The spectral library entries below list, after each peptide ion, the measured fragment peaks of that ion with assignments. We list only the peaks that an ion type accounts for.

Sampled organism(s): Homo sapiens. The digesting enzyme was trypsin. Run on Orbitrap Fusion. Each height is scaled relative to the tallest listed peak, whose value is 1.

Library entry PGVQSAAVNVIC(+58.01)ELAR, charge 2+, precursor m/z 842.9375
```text
1145.607|1.00 "y10"
155.081|0.94 "b2"
975.499|0.84 "y8"
254.151|0.74 "b3"
1303.677|0.71 "y12"
382.211|0.71 "b4"
1074.568|0.50 "y9"
1216.645|0.45 "y11"
834.429|0.41 "p-NH3 2+"
762.390|0.33 "y6"
469.243|0.32 "b5"
649.296|0.31 "y5"
226.156|0.19 "a3"
175.117|0.16 "y1"
```
Chance of being right: 99%